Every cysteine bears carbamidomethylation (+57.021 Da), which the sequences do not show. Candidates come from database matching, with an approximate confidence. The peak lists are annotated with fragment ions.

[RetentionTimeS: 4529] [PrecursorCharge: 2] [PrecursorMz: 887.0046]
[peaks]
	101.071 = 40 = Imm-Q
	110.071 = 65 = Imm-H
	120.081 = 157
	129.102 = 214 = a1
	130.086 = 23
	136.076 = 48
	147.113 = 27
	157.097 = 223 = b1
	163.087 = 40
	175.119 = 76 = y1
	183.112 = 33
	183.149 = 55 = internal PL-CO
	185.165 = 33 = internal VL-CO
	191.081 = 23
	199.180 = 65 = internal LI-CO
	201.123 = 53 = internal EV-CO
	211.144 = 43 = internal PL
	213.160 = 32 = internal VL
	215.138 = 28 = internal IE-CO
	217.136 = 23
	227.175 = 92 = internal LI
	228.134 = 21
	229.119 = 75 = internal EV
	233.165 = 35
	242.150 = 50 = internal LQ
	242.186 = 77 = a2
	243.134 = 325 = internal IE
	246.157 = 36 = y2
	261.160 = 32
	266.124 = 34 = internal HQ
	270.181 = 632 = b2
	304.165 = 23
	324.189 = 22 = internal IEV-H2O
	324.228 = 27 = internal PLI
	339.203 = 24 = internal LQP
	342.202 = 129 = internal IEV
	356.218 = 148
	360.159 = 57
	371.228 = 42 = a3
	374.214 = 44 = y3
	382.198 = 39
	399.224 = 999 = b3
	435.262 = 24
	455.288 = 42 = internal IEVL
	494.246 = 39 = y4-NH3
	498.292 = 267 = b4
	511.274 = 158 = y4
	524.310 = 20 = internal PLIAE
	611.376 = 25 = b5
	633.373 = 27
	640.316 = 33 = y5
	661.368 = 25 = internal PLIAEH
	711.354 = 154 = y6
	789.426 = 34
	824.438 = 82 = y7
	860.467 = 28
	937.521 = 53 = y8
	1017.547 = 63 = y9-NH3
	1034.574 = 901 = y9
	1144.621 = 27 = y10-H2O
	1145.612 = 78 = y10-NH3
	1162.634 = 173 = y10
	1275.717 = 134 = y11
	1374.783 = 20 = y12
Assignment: [+43.0058]-LIEVLQPLIAEHQAR
Probability: 99%
Other contenders: nothing close
Mods: carbamylation on the N-terminus; Formula: C79H133N23O23; Share of listed intensity explained: 87%; Protein match: Tryptophan--tRNA ligase, cytoplasmic (WARS1, P23381); Protein's organism: Homo sapiens; Residues whose order the peaks leave open: none

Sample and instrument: This sample is of Homo sapiens origin. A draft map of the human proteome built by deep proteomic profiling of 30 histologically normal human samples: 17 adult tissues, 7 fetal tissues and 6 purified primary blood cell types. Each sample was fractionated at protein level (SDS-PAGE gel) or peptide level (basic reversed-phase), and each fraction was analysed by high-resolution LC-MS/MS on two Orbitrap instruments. The experiment used HCD for fragmentation.